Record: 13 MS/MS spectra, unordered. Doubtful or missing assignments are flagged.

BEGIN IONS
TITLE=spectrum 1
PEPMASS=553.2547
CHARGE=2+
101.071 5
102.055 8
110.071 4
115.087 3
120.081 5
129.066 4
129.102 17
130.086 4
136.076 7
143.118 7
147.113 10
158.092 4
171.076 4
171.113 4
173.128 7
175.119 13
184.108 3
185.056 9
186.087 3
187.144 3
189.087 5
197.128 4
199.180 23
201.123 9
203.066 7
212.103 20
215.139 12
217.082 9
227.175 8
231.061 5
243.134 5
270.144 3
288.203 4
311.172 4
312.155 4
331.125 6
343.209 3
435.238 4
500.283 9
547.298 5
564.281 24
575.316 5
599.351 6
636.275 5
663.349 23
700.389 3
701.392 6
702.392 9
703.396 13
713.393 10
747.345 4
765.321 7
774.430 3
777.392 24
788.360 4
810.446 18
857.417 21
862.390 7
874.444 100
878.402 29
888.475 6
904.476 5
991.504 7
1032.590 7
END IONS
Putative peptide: DDPNVEM[Oxidation]IR isolated at M+1 (0.99)
Elemental formula: C44H73N13O18S
Intensity explained: 46%
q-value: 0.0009
Residues whose order the peaks leave open: none
Labelled peaks:
mz,ion
175.12,y1
288.20,y2
435.24,y3
564.28,y4
663.35,y5
777.39,y6
874.44,y7
231.06,b2
158.09,y1-NH3
500.28,y4-CH4SO
599.35,y5-CH4SO
713.39,y6-CH4SO
810.45,y7-CH4SO
857.42,y7-NH3
203.07,a2
311.17,int PNV
102.06,immonium E

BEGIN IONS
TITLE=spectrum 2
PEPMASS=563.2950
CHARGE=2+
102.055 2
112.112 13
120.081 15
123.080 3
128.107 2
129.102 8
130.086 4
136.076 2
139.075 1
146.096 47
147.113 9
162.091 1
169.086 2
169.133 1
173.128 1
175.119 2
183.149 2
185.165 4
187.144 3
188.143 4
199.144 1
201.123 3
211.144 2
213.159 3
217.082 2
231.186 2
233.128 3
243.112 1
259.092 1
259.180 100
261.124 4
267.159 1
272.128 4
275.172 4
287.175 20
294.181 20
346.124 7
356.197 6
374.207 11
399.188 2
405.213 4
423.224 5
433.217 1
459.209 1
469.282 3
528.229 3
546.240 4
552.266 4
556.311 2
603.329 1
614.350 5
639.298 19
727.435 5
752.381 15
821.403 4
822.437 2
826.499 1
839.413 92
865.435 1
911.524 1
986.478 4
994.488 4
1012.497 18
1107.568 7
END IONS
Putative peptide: [Delta:H(2)C(2)]-LFSLSEEFK (0.35)
Labelled peaks:
mz,ion
147.11,y1
294.18,y2
423.22,y3
552.27,y4
639.30,y5
752.38,y6
839.41,y7
986.48,y8
287.18,b2
374.21,b3
129.10,y1-H2O
130.09,y1-NH3
405.21,y3-H2O
821.40,y7-H2O
356.20,b3-H2O
469.28,b4-H2O
556.31,b5-H2O
112.11,a1
259.18,a2
173.13,int SL-CO
201.12,int SL
217.08,int SE
259.09,int EE
346.12,int SEE
459.21,int LSEE
102.06,immonium E
120.08,immonium F

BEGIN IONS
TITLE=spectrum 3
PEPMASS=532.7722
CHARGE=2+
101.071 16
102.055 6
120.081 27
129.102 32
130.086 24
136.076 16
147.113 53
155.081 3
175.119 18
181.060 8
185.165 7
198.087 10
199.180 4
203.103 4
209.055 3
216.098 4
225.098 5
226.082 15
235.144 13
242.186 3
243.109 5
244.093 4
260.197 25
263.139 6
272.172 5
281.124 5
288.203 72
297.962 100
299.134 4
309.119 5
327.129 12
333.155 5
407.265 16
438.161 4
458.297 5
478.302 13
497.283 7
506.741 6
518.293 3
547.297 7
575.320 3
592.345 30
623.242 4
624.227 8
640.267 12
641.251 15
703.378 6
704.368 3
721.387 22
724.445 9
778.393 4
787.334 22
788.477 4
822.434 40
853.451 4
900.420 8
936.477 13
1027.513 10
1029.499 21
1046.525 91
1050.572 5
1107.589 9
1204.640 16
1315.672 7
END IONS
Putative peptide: QNTENAFLK (0.75)
Labelled peaks:
mz,ion
147.11,y1
260.20,y2
407.27,y3
478.30,y4
592.35,y5
721.39,y6
822.43,y7
936.48,y8
243.11,b2
129.10,y1-H2O
130.09,y1-NH3
242.19,y2-H2O
575.32,y5-NH3
703.38,y6-H2O
225.10,b2-H2O
226.08,b2-NH3
327.13,b3-NH3
640.27,b6-H2O
641.25,b6-NH3
787.33,b7-H2O
900.42,b8-H2O
101.07,a1
198.09,int NT-H2O
216.10,int NT
244.09,int EN
333.16,int NAF
102.06,immonium E
120.08,immonium F

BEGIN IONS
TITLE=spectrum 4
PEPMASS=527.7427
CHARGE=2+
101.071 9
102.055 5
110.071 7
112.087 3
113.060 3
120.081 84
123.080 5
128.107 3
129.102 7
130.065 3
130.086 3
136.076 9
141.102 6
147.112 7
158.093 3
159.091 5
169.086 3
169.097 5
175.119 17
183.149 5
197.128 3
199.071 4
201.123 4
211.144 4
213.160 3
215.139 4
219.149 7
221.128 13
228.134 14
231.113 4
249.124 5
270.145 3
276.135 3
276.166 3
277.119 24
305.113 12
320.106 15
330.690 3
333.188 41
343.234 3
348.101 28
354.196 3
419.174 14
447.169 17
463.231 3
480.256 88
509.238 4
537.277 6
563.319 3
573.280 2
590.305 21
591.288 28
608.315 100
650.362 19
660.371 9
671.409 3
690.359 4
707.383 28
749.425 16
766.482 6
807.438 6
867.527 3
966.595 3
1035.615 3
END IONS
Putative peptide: C[Pyro-carbamidomethyl]GFVQFGTR (0.70)
Labelled peaks:
mz,ion
175.12,y1
276.17,y2
333.19,y3
480.26,y4
608.32,y5
707.38,y6
354.20,y6++
348.10,b3
447.17,b4
158.09,y1-NH3
463.23,y4-NH3
590.31,y5-H2O
591.29,y5-NH3
690.36,y6-NH3
320.11,a3
419.17,a4
228.13,int VQ
276.14,int QF
101.07,immonium Q
112.09,immonium R-NH3
120.08,immonium F

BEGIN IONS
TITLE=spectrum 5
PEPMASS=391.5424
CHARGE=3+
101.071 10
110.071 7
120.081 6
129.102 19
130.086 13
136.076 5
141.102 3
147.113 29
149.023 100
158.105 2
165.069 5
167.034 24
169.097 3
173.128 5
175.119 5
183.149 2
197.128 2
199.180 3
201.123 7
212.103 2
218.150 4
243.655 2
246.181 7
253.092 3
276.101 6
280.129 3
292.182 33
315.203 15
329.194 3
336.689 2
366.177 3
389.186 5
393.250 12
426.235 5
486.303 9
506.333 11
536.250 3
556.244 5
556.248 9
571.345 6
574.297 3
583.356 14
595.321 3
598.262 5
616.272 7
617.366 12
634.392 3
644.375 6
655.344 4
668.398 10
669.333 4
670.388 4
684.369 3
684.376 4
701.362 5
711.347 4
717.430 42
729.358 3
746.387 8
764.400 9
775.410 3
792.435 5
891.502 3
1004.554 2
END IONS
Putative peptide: LDHYSLQPAK isolated at M+1 (0.99)
Elemental formula: C53H82N14O16
Intensity explained: 25%
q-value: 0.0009
Residues whose order the peaks leave open: L1-H3, Y4-S5
Labelled peaks:
mz,ion
147.11,y1
218.15,y2
315.20,y3
158.11,y3++
366.18,b3
616.27,b5
729.36,b6
129.10,y1-H2O
130.09,y1-NH3
426.24,y4-NH3
598.26,b5-H2O
711.35,b6-H2O
201.12,a2
701.36,a6
101.07,immonium Q
110.07,immonium H
136.08,immonium Y

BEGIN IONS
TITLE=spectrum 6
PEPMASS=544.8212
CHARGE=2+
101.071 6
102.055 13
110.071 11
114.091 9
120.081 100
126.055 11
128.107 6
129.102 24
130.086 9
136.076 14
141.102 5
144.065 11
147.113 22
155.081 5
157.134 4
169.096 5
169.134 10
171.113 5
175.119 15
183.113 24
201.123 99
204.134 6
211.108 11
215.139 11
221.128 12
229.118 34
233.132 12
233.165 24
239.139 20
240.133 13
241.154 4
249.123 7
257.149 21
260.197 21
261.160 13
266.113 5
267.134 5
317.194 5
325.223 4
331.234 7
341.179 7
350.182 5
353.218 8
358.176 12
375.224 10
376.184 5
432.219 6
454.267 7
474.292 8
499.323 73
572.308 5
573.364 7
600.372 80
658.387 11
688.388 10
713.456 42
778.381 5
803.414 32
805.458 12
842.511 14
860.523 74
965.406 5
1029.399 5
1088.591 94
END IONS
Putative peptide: EVFLTPAALK (0.75)
Labelled peaks:
mz,ion
147.11,y1
260.20,y2
331.23,y3
499.32,y5
600.37,y6
713.46,y7
860.52,y8
229.12,b2
376.18,b3
129.10,y1-H2O
130.09,y1-NH3
842.51,y8-H2O
211.11,b2-H2O
358.18,b3-H2O
572.31,b5-H2O
102.06,a1
201.12,a2
141.10,int PA-CO
169.10,int PA
215.14,int LT
233.17,int FL-CO
240.13,int PAA
261.16,int FL
353.22,int PAAL
120.08,immonium F

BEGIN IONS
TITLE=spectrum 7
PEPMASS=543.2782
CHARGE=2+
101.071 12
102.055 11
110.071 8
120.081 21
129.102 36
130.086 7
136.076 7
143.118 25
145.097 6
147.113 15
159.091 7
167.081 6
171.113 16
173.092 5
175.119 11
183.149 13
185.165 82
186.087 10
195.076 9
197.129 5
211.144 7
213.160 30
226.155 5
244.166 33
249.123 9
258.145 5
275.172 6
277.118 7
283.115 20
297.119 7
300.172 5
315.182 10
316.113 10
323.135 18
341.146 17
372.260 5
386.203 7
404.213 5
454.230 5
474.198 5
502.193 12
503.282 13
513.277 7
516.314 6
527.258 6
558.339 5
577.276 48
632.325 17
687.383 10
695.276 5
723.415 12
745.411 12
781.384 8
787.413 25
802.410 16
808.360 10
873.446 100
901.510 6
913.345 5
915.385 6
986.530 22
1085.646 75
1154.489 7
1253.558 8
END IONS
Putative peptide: ET[Dehydrated]QLEVEQK (0.50); alternatively E[Dehydrated]TQLEVEQK (0.35)
The site of the modification is ambiguous.
Labelled peaks (best match):
mz,ion
147.11,y1
275.17,y2
404.21,y3
503.28,y4
632.33,y5
745.41,y6
341.15,b3
454.23,b4
129.10,y1-H2O
130.09,y1-NH3
258.15,y2-NH3
386.20,y3-H2O
195.08,b2-H2O
323.14,b3-H2O
102.06,a1
101.07,immonium Q

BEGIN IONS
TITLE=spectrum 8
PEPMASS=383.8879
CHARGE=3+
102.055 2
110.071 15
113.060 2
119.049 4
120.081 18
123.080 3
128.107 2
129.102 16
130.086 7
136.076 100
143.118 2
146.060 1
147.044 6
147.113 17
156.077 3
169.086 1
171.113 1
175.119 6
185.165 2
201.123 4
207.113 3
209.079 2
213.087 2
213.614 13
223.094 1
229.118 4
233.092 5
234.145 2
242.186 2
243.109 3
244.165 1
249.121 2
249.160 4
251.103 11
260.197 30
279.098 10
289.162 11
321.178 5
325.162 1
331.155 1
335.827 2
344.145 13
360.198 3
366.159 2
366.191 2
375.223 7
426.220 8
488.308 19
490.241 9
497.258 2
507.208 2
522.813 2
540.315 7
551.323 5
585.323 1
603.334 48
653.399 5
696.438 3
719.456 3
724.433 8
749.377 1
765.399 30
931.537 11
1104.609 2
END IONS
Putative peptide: [Acetyl]-LRVELAHGGR (0.25)
Labelled peaks:
mz,ion
175.12,y1
289.16,y3
426.22,y4
213.61,y4++
497.26,y5
540.32,b4
653.40,b5
724.43,b6
128.11,a1
696.44,a6
102.06,immonium E
110.07,immonium H

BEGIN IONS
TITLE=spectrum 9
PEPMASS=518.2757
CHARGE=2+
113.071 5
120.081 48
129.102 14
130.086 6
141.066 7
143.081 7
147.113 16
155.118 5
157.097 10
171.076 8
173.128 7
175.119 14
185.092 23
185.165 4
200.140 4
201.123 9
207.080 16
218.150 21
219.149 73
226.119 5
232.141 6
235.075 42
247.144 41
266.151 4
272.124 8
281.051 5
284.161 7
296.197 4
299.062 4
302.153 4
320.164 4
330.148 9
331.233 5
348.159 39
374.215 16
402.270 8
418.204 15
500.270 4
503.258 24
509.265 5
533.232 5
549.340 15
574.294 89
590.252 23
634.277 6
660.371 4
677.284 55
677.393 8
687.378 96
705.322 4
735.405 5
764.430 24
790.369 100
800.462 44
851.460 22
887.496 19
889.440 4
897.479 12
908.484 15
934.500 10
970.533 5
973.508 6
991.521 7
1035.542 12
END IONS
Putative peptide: [Delta:H(2)C(2)]-TGSSQFAIAK (0.75)
Labelled peaks:
mz,ion
147.11,y1
218.15,y2
331.23,y3
402.27,y4
549.34,y5
677.39,y6
764.43,y7
851.46,y8
908.48,y9
185.09,b2
272.12,b3
634.28,b6
705.32,b7
889.44,b9
129.10,y1-H2O
130.09,y1-NH3
200.14,y2-H2O
201.12,y2-NH3
660.37,y6-NH3
157.10,a2
1035.54,parent
120.08,immonium F

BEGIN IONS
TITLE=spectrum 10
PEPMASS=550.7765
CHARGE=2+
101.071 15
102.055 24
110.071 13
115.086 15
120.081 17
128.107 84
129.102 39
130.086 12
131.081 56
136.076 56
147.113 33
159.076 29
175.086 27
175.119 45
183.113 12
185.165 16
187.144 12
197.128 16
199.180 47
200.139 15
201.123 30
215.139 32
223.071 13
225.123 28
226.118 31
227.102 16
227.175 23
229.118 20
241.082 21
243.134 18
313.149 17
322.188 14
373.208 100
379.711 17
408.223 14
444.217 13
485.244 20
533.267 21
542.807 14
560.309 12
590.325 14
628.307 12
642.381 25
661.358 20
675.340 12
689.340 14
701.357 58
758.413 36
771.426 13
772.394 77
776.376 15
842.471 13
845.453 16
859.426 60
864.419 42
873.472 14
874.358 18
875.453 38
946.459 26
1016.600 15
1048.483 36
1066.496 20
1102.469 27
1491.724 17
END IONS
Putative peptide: [Acetyl]-ESAEGVIPEK (0.30)
Labelled peaks:
mz,ion
147.11,y1
373.21,y3
642.38,y6
771.43,y7
129.10,y1-H2O
130.09,y1-NH3
241.08,b2-H2O
102.06,immonium E

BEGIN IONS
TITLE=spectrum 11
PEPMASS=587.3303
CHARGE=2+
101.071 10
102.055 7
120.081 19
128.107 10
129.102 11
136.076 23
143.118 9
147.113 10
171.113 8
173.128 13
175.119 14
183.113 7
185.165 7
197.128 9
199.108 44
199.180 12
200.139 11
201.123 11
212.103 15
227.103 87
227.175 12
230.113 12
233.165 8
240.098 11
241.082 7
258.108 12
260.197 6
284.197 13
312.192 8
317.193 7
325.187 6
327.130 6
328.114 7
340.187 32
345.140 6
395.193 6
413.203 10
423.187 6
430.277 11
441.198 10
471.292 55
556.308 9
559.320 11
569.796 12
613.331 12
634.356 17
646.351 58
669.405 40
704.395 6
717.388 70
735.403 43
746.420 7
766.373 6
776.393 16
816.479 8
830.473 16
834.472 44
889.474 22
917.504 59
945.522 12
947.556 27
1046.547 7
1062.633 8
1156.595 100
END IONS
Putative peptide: [Delta:H(2)C(2)]-EALVTYPNLK (0.90)
Intensity explained: 42%
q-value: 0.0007
Residues whose order the peaks leave open: E1-A2, P7-N8
Labelled peaks:
mz,ion
147.11,y1
260.20,y2
471.29,y4
634.36,y5
735.40,y6
834.47,y7
947.56,y8
227.10,b2
340.19,b3
129.10,y1-H2O
717.39,y6-H2O
199.11,a2
312.19,a3
284.20,int ALV
325.19,int PNL
102.06,immonium E
136.08,immonium Y

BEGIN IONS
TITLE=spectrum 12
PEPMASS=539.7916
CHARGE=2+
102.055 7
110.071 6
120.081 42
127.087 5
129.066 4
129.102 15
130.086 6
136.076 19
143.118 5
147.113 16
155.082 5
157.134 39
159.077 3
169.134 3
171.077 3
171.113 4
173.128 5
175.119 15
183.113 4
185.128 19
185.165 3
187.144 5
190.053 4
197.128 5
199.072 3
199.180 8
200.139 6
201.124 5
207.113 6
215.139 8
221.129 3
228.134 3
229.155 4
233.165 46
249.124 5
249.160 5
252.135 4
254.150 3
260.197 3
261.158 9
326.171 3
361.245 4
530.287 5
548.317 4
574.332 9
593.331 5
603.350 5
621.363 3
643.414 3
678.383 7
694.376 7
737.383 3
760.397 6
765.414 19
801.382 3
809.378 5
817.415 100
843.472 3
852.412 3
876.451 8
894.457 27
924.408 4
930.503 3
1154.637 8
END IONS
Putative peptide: ALESGPYTLK (0.90)
Elemental formula: C49H79N11O16
Intensity explained: 33%
Residues whose order the peaks leave open: A1-L2, P6-Y7
Labelled peaks:
mz,ion
147.11,y1
260.20,y2
361.25,y3
621.36,y5
678.38,y6
765.41,y7
894.46,y8
185.13,b2
129.10,y1-H2O
130.09,y1-NH3
603.35,y5-H2O
876.45,y8-H2O
801.38,b8-H2O
157.13,a2
102.06,immonium E
136.08,immonium Y

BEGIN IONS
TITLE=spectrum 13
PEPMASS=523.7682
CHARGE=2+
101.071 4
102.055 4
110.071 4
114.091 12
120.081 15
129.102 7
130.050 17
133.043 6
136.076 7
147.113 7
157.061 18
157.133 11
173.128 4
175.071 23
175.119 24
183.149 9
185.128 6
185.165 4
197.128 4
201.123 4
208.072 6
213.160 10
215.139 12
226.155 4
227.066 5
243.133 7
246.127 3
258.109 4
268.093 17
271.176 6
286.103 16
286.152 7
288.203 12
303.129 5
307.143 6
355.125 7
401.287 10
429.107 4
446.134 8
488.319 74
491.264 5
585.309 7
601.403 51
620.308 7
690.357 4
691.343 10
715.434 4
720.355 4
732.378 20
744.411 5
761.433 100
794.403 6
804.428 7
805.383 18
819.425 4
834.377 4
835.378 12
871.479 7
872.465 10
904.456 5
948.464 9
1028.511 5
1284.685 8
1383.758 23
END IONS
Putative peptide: [Acetyl]-DQC[Carbamidomethyl]ISILR (0.85)
Elemental formula: C43H75N13O15S
Intensity explained: 51%
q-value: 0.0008
Residues whose order the peaks leave open: D1-Q2
Labelled peaks:
mz,ion
175.12,y1
288.20,y2
401.29,y3
488.32,y4
601.40,y5
761.43,y6
286.10,b2
446.13,b3
271.18,y2-NH3
744.41,y6-NH3
871.48,y7-H2O
872.47,y7-NH3
268.09,b2-H2O
429.11,b3-NH3
130.05,a1
258.11,a2
173.13,int IS-CO
201.12,int IS
101.07,immonium Q
133.04,immonium C(cam)

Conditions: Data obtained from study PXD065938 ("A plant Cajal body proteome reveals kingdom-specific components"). Sample species: Nicotiana benthamiana. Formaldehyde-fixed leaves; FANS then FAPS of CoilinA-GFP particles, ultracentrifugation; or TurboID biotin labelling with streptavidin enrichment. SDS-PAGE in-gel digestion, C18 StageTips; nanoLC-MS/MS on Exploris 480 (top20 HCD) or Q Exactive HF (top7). The protease used was trypsin. Charge deconvolution was applied to those fragments whose charge was readable.